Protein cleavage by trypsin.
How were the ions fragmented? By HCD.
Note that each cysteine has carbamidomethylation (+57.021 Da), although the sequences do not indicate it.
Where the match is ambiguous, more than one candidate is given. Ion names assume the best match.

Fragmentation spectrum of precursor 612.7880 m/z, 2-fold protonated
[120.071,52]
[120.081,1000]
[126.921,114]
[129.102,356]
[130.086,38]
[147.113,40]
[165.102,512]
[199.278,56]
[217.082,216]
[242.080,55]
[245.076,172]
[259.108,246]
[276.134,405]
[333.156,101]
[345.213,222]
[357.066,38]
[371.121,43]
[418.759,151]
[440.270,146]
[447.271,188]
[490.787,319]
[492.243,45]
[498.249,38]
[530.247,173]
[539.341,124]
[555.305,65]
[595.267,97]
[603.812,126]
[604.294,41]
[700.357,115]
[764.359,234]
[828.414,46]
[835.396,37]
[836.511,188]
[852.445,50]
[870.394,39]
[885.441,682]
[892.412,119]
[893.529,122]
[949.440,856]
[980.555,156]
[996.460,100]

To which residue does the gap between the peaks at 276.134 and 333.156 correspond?
The gap amounts to 57.022; the matching residue is glycine (G) at residue mass 57.021.

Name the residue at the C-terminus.
Residue: lysine (K).

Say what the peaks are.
{"y1": 147.113, "y3": 345.213, "y7": 764.359, "y8": 835.396, "y9": 892.412, "y10": 949.440, "b2": 276.134, "b3": 333.156, "y1-18": 129.102, "y1-17": 130.086, "y7-64": 700.357, "y10-64": 885.441, "y11-18^2": 530.247, "b2-17": 259.108, "immonium F": 120.081}

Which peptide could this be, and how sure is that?
FQGGAGSQM[+15.9949]PTK (confidence 0.99)

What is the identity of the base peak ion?
That's immonium F at m/z 120.081, in other words the immonium ion of phenylalanine.